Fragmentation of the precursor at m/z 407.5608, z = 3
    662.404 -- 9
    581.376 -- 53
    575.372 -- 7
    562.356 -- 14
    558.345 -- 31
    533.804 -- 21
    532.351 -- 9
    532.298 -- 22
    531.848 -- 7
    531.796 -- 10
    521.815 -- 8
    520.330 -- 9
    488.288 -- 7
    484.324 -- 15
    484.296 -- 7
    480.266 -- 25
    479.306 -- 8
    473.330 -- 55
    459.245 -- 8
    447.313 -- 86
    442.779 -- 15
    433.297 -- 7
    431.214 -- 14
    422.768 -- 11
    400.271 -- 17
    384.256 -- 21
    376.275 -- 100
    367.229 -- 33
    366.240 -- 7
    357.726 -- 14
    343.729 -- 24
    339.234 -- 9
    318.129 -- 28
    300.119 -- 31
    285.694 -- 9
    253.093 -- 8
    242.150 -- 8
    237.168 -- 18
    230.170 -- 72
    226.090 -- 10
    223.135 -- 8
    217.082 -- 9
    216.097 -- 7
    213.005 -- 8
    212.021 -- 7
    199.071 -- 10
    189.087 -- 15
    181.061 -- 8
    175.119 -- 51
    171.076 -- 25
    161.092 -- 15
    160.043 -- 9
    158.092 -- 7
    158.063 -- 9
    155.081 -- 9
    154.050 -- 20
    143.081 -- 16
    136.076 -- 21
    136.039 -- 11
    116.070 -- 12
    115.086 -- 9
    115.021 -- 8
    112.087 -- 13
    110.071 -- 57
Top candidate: TSEIQSQAK[+229.1629]
Assignment confidence: secure, 99%
Other possibilities: n/a
Elemental formula: C48[13C]4H90N13[15N]O19
Error: -0.5 ppm
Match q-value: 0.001
Protein match: Apolipoprotein A-II (Apoa2, P09813)
Order not shown by the fragments: T1-S2
Ion assignments: 161.092 is a2; 171.076 is b2-H2O; 189.087 is b2; 230.170 is tag ion; 300.119 is b3-H2O; 318.129 is b3; 376.275 is y1; 431.214 is b4; 447.313 is y2; 558.345 is y3-NH3; 575.372 is y3; 662.404 is y4

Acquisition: This sample is of Mus musculus origin. Digest: trypsin. Data were collected with HCD fragmentation on Orbitrap Exploris 240.